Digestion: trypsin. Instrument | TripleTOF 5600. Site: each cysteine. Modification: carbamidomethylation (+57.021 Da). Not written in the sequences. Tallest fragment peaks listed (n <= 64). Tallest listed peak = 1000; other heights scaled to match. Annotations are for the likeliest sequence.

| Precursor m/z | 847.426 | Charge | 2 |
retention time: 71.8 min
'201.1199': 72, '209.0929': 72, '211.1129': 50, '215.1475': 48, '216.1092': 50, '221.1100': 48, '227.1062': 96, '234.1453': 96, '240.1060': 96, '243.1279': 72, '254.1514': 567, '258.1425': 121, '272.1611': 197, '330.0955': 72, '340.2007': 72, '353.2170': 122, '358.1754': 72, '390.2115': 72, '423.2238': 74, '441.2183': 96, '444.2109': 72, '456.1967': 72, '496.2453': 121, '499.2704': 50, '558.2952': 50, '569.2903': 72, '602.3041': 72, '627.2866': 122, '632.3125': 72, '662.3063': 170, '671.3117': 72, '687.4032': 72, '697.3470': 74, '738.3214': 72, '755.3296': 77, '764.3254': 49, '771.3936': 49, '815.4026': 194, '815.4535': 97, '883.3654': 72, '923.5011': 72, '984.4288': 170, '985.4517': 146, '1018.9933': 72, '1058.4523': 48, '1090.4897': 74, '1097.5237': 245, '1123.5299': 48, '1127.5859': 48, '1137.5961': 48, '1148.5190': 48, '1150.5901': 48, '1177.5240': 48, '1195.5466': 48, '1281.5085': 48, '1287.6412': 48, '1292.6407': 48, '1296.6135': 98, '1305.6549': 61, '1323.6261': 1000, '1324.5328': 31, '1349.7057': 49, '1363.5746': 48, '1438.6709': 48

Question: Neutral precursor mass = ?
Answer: 1692.837 Da, obtained as 2 × (m/z − 1.00728).

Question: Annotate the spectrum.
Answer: 234.1453 (y2), 496.2453 (y4), 627.2866 (y5), 755.3296 (y6), 984.4288 (y8), 1097.5237 (y9), 1323.6261 (y11), 662.3063 (y11^2+), 272.1611 (b3), 738.3214 (y6-17), 254.1514 (b3-18), 353.2170 (b4-18), 358.1754 (int TQQ), 569.2903 (int PELTQ), 697.3470 (int PELTQQ)

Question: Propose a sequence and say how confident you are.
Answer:
  ALSVPELTQQMFDSK [0.99]

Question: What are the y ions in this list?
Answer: y2, y4, y5, y6, y8, y9 and y11.

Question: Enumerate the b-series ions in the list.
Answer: b3.